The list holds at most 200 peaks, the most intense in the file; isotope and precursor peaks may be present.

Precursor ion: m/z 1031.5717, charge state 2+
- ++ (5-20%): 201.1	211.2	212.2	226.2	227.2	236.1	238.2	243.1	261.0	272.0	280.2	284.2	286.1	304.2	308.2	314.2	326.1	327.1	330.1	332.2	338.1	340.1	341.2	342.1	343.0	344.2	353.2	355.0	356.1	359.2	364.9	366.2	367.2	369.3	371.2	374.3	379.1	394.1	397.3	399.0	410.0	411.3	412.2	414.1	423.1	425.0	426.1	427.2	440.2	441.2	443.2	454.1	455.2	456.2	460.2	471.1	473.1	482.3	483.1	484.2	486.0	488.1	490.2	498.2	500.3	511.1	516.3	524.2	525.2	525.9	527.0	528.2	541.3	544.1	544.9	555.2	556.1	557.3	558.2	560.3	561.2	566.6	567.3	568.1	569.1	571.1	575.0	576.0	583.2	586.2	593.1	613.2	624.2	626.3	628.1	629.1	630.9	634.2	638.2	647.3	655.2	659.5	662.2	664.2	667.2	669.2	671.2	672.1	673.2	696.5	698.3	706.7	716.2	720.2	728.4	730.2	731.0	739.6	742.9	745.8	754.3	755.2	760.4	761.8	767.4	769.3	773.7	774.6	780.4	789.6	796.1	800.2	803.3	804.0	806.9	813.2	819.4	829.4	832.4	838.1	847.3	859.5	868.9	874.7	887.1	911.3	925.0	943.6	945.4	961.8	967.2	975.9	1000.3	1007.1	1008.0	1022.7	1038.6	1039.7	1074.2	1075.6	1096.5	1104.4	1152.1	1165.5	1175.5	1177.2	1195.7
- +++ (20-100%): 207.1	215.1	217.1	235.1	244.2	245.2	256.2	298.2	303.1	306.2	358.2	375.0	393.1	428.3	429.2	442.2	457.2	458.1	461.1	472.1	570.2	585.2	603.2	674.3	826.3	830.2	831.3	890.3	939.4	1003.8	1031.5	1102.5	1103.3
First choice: SFASPLPFIVISELM(ox)GIPK
How sure: 99%
Modified residues: oxidation on M15
Elemental formula: C98H156N20O26S
Theoretical neutral mass: 2061.1220 Da
Matched intensity: 22%
Bonds covered: 13 of 18
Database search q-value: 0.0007
Source protein: Polyketide biosynthesis cytochrome P450 PksS (pksS, O31785)
Measured neutral mass: 2061.129 Da
Residues whose order the peaks leave open: S1-F2, P7-F8, L14-M15, G16-I17, P18-K19
Fragment assignments: a2 at 207.1; b2-H2O at 217.1; b2 at 235.1; y2 at 244.2; b3 at 306.2; b4-H2O at 375.0; b4 at 393.1; b4 13C at 394.1; y4 at 414.1; b5-H2O at 472.1; b5 at 490.2; b6-H2O at 585.2; b6-H2O 13C at 586.2; b6 at 603.2; y6 at 674.3; y7 at 803.3; b8-H2O at 829.4; b8 at 847.3; y8 at 890.3; y9 at 1003.8; parent-H2O++ at 1022.7; y10 at 1102.5; y10 13C at 1103.3

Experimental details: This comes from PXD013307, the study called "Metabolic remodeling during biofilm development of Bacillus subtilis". The sample analysed here came from Bacillus subtilis subsp. subtilis NCIB 3610 = ATCC 6051 = DSM 10. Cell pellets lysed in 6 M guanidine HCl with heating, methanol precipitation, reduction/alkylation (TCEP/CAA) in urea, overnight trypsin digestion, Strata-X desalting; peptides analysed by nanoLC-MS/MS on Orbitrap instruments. Sample details: strain: NCIB 3610; material: pellicle biofilm cells; time: 28 h. Proteins were digested with trypsin. Ions fragmented via HCD. Fragments were measured at unit resolution, so match them within 0.5 m/z.